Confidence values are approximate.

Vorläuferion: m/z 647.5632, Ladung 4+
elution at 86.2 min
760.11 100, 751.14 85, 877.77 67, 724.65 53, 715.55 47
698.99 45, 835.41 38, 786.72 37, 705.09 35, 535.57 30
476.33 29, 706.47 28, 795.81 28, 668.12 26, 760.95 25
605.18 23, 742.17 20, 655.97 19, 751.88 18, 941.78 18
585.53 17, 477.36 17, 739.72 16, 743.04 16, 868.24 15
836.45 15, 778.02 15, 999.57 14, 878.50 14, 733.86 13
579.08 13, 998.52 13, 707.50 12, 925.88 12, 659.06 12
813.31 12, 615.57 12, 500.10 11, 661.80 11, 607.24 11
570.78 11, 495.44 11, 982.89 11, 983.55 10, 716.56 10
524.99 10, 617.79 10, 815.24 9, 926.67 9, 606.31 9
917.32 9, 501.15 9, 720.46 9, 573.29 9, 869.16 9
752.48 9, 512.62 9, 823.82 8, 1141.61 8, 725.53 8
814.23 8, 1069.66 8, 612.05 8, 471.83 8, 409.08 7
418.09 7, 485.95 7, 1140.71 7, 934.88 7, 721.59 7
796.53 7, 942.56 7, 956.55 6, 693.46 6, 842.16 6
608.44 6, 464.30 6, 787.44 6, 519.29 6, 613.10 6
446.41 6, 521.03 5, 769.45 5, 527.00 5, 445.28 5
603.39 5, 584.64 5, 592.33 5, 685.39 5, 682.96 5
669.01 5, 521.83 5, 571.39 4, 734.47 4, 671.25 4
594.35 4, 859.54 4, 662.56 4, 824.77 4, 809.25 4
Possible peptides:
  KLSDYLDYAAISHFEQTESQNK | secure, 99%
Mods: none
Precursor error: -0.0 ppm
Share of listed intensity explained: 42%
From protein: DNA 3'-5' helicase (pcrA, Q600N7)
Protein positions: 574-595
Observed mass: 2586.224 Da
Interpreted peaks: 476.33 -> y4, 605.18 -> y5, 706.47 -> y6, 668.12 -> y11++, 724.65 -> y12++, 760.11 -> y13++, 607.24 -> b5, 720.46 -> b6, 835.41 -> b7, 998.52 -> b8, 1069.66 -> b9, 535.57 -> b9++, 1140.71 -> b10, 570.78 -> b10++, 739.72 -> b13++, 813.31 -> b14++, 877.77 -> b15++, 941.78 -> b16++, 705.09 -> b18+++, 715.55 -> y18+++ or y12-H2O++, 606.31 -> y5 13C, 707.50 -> y6 13C, 836.45 -> b7 13C

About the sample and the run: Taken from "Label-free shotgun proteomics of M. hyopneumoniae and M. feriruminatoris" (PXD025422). The study's record names Mesomycoplasma hyopneumoniae 232 and Mycoplasma feriruminatoris. Conditions of this sample: strain: 232; material: cells; medium: Hayflick medium without glucose with 0.5% sodium pyruvate; time: 48 h growth. The proteins were cleaved with trypsin. The instrument in this experiment was LTQ Orbitrap Velos; ions were fragmented by CID. Fragments were measured at unit resolution, so match them within 0.5 m/z.